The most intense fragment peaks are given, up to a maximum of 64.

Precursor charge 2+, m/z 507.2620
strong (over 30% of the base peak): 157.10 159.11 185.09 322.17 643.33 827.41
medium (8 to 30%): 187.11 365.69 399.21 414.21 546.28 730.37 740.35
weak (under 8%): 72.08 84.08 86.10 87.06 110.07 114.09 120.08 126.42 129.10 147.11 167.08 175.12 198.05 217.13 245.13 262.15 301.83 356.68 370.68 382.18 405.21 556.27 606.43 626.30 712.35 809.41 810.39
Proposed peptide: SVPSPFHSR
Estimated confidence: 99%
Mods: none
Theoretical neutral mass: 1012.5090 Da
Backbone bonds with an ion: 7 of 8
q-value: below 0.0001
Protein match: Glycosyltransferase family 28 N-terminal domain-containing protein (SMACR_05173, A0A8S8ZVY4)
Protein positions: 745-753
Precursor neutral mass: 1012.509 Da
Residues whose order the peaks leave open: S1-V2
Peaks accounted for: y1 at 175.12 | y2 at 262.15 | y3 at 399.21 | y4 at 546.28 | y5 at 643.33 | y5++ at 322.17 | y6 at 730.37 | y6++ at 365.69 | y7 at 827.41 | y7++ at 414.21 | b2 at 187.11 | y2-NH3 at 245.13 | y3-NH3 at 382.18 | y5-NH3 at 626.30 | y6-H2O at 712.35 | y6-H2O++ at 356.68 | y7-H2O at 809.41 | y7-NH3 at 810.39 | y7-H2O++ at 405.21 | a2 at 159.11 | internal PS-CO at 157.10 | internal PS-H2O at 167.08 | internal PS at 185.09 | imm V at 72.08 | imm H at 110.07 | imm F at 120.08

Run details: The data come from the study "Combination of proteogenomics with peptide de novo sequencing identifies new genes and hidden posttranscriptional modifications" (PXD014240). Sampled organism(s): Sordaria macrospora. The sample: strain: R19027 (wild type); genotype: wild type; genome: PRJNA391581; material: mycelium; time: 7 days; medium: BMM liquid medium; method: trypsin digestion, pH 8. For digestion, trypsin was used.